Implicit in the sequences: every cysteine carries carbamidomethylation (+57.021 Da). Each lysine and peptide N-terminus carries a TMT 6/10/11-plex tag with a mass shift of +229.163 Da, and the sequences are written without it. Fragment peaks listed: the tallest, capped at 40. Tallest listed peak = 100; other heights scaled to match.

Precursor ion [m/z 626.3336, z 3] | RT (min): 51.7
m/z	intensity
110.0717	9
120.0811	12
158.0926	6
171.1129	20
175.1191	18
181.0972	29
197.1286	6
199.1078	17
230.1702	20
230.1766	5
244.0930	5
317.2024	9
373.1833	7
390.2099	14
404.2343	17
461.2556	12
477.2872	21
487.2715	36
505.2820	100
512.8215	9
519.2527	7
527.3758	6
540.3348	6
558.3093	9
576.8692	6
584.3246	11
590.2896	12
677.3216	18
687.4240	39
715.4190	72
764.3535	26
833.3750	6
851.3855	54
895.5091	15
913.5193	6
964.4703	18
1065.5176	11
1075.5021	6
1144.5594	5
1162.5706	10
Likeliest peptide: SSTPLPTISSSAENTR (99%)
PTMs: only the fixed ones; Calculated mass: 1875.9741 Da; Explained intensity: 88%; Bonds covered: 13 of 15; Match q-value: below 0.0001; Species: Homo sapiens; Stretches of unproven order: P4-L5, N14-T15
Explained peaks: 158.0926: y1-NH3, 171.1129: int TP-CO, 175.1191: y1, 181.0972: int TP-H2O, 199.1078: int TP, 230.1702: whole tag, 244.0930: int EN, 317.2024: b1, 373.1833: y3-NH3, 390.2099: y3, 404.2343: b2, 477.2872: a3, 487.2715: b3-H2O, 505.2820: b3, 519.2527: y4, 584.3246: b4-H2O, 590.2896: y5, 677.3216: y6, 687.4240: a5, 715.4190: b5, 764.3535: y7, 833.3750: y8-H2O, 851.3855: y8, 895.5091: b7-H2O, 913.5193: b7, 964.4703: y9, 1065.5176: y10, 1144.5594: y11-H2O, 1162.5706: y11

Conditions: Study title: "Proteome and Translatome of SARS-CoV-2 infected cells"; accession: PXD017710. The sample was prepared from Homo sapiens. Conditions of this sample: run type: fraction series; material: cells; fraction: 3. The digest was prepared with trypsin. Run on Q Exactive HF, fragmented with HCD.